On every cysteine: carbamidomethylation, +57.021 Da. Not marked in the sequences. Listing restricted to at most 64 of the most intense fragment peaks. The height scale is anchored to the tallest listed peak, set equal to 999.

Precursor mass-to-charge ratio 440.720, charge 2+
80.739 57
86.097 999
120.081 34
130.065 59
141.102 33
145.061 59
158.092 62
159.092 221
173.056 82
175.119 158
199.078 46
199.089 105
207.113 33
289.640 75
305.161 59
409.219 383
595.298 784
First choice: DGLWSFR
Match confidence: 98%
Modified residues: none; Elemental formula: C41H57N11O11; Calculated monoisotopic mass: 879.4239 Da; Matched intensity: 90%; Backbone bonds with an ion: 4 of 6; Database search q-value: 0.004; Protein match: Beta-glucuronidase (Gusb, P06760); Position in protein: 42-48; Measured neutral mass: 879.425 Da; Cleavage: one end was not made by the enzyme; Order not fixed by the main ion series: D1-G2, S5-F6
Assignments: 175.119 y1; 409.219 y3; 595.298 y4; 173.056 b2; 158.092 y1-NH3; 305.161 y2-NH3; 289.640 y4-NH3++; 145.061 a2; 86.097 immonium L/I; 120.081 immonium F; 159.092 immonium W

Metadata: The sample is from Rattus norvegicus. The sample: method: nanoLC-MS/MS, data-dependent acquisition, label-free. Protease for the digest: trypsin.